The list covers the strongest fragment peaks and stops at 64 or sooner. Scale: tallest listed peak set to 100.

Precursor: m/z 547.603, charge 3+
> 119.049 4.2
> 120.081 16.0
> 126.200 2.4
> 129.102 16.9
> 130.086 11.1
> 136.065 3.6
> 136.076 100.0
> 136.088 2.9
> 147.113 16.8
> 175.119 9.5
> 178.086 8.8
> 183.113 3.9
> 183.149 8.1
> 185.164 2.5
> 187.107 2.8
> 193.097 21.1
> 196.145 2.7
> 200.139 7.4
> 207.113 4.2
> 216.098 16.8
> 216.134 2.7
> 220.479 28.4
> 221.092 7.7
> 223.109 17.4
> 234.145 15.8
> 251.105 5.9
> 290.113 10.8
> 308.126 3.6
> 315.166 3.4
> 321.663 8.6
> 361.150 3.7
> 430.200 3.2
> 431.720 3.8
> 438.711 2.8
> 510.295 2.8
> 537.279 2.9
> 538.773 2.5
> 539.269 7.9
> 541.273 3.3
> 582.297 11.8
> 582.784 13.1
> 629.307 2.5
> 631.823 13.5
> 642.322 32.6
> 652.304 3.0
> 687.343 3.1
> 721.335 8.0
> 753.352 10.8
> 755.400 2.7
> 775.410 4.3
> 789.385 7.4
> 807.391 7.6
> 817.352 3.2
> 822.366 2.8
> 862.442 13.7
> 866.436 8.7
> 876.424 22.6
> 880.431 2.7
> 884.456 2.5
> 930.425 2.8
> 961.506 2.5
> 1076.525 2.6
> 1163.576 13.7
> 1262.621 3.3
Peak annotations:
mz,ion
147.113,y1+
234.145,y2+
510.295,y4+
775.410,y6+
862.442,y7+
431.720,y7++
961.506,y8+
1076.525,y9+
538.773,y9++
1163.576,y10+
582.297,y10++
1262.621,y11+
631.823,y11++
251.105,b2+
129.102,y1-H2O+
130.086,y1-NH3+
216.134,y2-H2O+
687.343,y12-NH3++
361.150,b3-H2O+
223.109,a2+
187.107,internal-VS
216.098,internal-SQ
315.166,internal-SQV
136.076,imm. Y
Candidates, best first:
#1 YSQVSDVSHQYISK	0.99
Monoisotopic mass: 1639.7842 Da | Bond coverage: 10 of 13 | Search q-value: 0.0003 | Source protein: Cuticular protein 76Bd, isoform C (Cpr76Bd, M9PFX4) | Location: 304-317 | Species: Drosophila melanogaster

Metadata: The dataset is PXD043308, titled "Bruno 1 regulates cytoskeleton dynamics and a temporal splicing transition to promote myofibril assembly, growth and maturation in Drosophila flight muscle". Organism of origin: Drosophila melanogaster. Recorded for this sample: material: flight muscle. Protease used: trypsin. Data were collected with HCD fragmentation on Q Exactive HF.